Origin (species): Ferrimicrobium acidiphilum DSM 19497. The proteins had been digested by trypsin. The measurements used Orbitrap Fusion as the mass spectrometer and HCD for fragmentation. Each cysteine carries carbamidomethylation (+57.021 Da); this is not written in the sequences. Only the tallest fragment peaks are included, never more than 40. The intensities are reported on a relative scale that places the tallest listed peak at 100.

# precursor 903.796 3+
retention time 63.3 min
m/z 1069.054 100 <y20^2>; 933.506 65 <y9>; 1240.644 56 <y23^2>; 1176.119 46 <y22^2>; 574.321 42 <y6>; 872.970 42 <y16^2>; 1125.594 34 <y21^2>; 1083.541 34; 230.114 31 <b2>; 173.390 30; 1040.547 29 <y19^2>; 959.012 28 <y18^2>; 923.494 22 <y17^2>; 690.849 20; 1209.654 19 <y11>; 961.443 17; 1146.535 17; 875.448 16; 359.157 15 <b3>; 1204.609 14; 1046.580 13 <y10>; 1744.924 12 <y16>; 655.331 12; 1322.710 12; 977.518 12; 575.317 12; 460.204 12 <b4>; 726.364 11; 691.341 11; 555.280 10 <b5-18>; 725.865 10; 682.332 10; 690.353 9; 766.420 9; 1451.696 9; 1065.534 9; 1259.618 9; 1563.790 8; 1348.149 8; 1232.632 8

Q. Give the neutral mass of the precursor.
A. Subtract 1.00728 from the m/z and multiply the result by 3: 2708.366 Da.

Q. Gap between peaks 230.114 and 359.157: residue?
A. The gap amounts to 129.043; the matching residue is glutamate (E) at residue mass 129.043.

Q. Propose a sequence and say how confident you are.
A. TQETLGYATPSTHLYLPYVPTAGTK
Probability correct: 99%

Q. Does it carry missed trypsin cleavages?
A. None.

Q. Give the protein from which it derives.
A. IgGFc-binding protein N-terminal domain-containing protein (FEAC_00790, A0A0D8FYY6), residues 222 to 246.

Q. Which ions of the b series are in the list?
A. b2, b3 and b4.